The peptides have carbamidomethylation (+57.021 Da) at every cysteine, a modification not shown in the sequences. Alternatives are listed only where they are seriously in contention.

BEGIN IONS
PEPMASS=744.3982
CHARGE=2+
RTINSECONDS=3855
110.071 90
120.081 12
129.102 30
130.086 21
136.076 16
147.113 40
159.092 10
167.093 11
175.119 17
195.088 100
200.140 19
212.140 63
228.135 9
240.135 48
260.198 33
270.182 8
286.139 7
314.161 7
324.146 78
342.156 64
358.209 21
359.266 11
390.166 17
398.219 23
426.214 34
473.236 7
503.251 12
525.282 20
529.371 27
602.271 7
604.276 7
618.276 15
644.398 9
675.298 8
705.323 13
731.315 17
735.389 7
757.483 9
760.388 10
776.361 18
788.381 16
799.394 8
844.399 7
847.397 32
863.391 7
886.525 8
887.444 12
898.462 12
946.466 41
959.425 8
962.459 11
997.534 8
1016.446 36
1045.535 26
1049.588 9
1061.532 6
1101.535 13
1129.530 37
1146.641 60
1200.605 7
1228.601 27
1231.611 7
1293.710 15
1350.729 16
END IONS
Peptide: HGFPYEIDGLVIK
Estimated confidence: 99%
Close rivals: none
Formula: C71H106N16O19; Calculated monoisotopic mass: 1486.7820 Da; Precursor mass error: -0.1 ppm; Explained intensity: 64%; Protein match: DNA ligase (ligA, A0A857DJJ1); Protein positions: 276-288; Residues the ladder does not order: none
Peak identities:
mz,ion
195.088,b2
110.071,immonium H
324.146,b3-H2O
342.156,b3
1146.641,y10
147.113,y1
1129.530,b10
1016.446,b9
260.198,y2
129.102,y1-H2O
529.371,y5
1228.601,b11
130.086,y1-NH3
731.315,b6
390.166,internal PYE
136.076,immonium Y
1350.729,y12
1293.710,y11
618.276,internal PYEID
1101.535,a10
120.081,immonium F
503.251,internal PYEI
359.266,y3
167.093,a2
644.398,y6
757.483,y7
1049.588,y9
959.425,b8
886.525,y8
675.298,internal PYEIDG
270.182,internal GLV
1200.605,a11
286.139,internal IDG
735.389,parent-H2O^2+
314.161,a3
602.271,b5
844.399,b7

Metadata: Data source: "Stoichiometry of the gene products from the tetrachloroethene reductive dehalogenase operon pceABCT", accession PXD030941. The sample analysed here came from Dehalobacter restrictus. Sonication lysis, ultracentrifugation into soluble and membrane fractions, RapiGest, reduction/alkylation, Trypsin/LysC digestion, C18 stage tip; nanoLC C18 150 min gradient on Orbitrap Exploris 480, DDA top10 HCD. Proteins were proteolysed with trypsin. Peptides were fragmented with HCD and the spectra were recorded on Orbitrap Exploris 480.